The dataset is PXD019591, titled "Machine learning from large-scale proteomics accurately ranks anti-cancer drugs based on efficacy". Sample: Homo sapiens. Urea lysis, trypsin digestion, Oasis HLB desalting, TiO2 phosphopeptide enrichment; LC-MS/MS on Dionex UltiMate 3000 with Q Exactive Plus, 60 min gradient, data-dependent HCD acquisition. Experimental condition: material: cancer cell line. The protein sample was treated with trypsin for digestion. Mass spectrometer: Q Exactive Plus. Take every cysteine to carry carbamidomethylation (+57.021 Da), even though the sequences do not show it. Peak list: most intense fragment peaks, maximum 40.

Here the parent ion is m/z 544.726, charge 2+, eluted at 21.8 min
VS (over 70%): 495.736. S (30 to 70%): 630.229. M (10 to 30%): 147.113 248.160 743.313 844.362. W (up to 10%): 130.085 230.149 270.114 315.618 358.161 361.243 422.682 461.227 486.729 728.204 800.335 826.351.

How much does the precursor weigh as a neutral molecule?
1087.437 Da, calculated as (m/z − 1.00728) × 2.

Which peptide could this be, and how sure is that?
S(ph)RECDITK
Estimated probability: 99%
Next best: nothing close

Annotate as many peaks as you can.
precursor-98^2+ = 495.736, b5-98 = 630.229, b6-98 = 743.313, y2 = 248.160, y1 = 147.113, b7-98 = 844.362, y1-17 = 130.085, y3 = 361.243, b7-98^2+ = 422.682, y2-18 = 230.149, y7^2+ = 461.227, b5 = 728.204, b5-98^2+ = 315.618